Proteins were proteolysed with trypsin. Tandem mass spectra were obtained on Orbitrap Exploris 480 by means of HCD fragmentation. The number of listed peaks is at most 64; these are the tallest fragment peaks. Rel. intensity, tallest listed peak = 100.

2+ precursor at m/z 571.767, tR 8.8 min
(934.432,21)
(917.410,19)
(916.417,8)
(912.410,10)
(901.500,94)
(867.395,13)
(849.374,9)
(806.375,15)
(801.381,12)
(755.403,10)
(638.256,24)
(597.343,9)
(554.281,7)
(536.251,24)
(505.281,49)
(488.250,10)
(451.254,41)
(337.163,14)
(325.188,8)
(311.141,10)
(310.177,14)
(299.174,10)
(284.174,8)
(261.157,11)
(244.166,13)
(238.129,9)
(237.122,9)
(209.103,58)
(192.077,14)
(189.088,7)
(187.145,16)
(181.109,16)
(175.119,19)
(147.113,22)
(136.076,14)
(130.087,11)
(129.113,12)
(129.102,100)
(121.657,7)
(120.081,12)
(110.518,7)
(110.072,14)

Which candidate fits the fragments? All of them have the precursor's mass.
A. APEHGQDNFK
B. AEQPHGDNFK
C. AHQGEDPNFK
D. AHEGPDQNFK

C. A count of matched b and y ions gives 2 for A, 2 for B, 8 for C and 4 for D.

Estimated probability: 99%
Ion assignments: 129.102 y1-H2O | 209.103 b2 | 505.281 y4 | 638.256 b6 | 536.251 y9²⁺ | 147.113 y1 | 934.432 y8 | 917.410 y8-NH3 | 181.109 a2 | 806.375 y7 | 337.163 b3 | 110.072 imm(H) | 120.081 imm(F) | 130.087 y1-NH3 | 488.250 y4-NH3 | 916.417 y8-H2O